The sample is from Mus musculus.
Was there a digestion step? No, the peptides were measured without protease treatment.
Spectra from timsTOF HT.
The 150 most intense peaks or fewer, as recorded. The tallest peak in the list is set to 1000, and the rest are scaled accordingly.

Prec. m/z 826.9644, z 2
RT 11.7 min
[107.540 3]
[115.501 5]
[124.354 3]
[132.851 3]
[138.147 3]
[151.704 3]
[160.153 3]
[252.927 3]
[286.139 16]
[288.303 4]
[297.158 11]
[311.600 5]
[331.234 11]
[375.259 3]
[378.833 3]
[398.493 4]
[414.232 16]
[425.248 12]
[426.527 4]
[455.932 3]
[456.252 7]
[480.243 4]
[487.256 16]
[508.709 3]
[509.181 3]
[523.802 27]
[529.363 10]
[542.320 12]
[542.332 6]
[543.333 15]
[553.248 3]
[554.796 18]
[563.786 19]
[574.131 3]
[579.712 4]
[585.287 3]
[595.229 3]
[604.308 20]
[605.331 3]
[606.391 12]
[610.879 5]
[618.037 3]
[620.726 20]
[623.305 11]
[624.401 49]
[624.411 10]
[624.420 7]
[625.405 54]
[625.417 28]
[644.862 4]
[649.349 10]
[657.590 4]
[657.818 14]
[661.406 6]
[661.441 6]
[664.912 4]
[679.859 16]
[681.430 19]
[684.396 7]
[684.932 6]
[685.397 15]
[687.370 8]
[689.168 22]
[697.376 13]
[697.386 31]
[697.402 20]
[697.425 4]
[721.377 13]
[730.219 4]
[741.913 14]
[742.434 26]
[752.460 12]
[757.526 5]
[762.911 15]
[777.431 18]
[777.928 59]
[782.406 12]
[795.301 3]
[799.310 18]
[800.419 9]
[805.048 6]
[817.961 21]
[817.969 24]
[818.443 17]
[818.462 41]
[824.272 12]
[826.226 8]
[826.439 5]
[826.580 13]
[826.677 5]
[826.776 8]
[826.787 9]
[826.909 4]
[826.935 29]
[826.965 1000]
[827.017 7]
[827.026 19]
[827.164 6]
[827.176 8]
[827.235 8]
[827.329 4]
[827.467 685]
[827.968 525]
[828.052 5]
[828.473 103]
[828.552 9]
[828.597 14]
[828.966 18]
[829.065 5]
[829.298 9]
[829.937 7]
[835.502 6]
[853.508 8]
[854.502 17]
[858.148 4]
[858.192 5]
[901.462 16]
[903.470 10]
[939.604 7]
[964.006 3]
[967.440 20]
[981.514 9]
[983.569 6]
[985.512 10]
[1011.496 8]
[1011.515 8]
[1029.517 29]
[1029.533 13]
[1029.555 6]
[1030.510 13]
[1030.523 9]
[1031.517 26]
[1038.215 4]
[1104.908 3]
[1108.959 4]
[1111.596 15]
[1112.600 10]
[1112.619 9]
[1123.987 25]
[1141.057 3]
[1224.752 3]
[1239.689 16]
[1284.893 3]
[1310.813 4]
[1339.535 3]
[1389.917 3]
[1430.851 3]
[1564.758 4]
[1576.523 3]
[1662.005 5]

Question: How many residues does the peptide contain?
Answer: Residue count: 15.

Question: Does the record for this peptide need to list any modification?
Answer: None to report.

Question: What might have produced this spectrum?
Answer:
#1 VADKKEETQPPVALK, probability 99%

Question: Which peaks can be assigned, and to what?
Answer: b3 at 286.139 | y3 at 331.234 | b4 at 414.232 | b5 at 542.332 | b10-H2O^2 at 554.796 | b10^2 at 563.786 | y6 at 624.411 | y12^2 at 684.396 | b13^2 at 697.376 | y13^2 at 741.913 | y7 at 752.460 | y14^2 at 777.431 | b7-H2O at 782.406 | b7 at 800.419 | precursor-H2O^2 at 817.961 | precursor-NH3^2 at 818.443 | precursor^2 at 826.965 | y8-H2O at 835.502 | y8 at 853.508 | b8 at 901.462 | b9-H2O at 1011.515 | b9 at 1029.517 | y10 at 1111.596 | y10 M+1 at 1112.600 | y11 at 1239.689

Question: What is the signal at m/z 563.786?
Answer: It is b10^2 at m/z 563.786: the first 10 residues (VADKKEETQP), charge 2+.

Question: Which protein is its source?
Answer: SERPINE1 mRNA-binding protein 1 (Serbp1, Q9CY58), residues 88 to 102.